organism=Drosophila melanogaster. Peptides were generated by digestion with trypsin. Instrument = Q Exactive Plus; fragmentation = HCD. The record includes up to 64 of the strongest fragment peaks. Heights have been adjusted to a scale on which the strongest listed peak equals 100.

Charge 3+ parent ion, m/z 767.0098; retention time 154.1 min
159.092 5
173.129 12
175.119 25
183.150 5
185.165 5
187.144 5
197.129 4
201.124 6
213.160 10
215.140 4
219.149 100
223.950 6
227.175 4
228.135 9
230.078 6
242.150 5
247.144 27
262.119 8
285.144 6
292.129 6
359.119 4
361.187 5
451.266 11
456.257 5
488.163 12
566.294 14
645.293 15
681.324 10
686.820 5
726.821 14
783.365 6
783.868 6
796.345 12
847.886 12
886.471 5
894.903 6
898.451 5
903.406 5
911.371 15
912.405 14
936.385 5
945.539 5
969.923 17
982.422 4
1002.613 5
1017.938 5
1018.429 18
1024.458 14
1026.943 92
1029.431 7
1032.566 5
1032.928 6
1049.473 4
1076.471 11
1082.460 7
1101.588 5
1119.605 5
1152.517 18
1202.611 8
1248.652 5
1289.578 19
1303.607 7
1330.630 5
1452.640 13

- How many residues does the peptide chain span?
  The peptide is 18 residues long.

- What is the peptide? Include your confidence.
  FVNDEEIYHQIDDDDYIR
Confidence in the match: 99%

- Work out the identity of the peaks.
  175.119 (y1); 451.266 (y3); 566.294 (y4); 681.324 (y5); 796.345 (y6); 911.371 (y7); 1024.458 (y8); 1152.517 (y9); 1289.578 (y10); 645.293 (y10++); 1452.640 (y11); 726.821 (y11++); 783.365 (y12++); 847.886 (y13++); 912.405 (y14++); 969.923 (y15++); 1026.943 (y16++); 1076.471 (y17++); 247.144 (b2); 361.187 (b3); 903.406 (y14-H2O++); 1017.938 (y16-H2O++); 1018.429 (y16-NH3++); 219.149 (a2); 230.078 (int ND); 242.150 (int QI); 359.119 (int NDE); 488.163 (int NDEE); 783.868 (y12++ isotope)

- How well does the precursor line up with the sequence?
  The calculated m/z is 767.0098, so the error is 0.0 ppm.

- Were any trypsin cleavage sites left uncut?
  Missed cleavages: none.

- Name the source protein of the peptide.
  Engulfment ABC transporter in the ovary, isoform B (Eato, Q0E8Q7), residues 159 to 176 (other genes whose proteins hold it: 1).

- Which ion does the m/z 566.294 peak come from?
  Ion y4 is the peak at m/z 566.294: the last 4 residues (DYIR), charge 1+.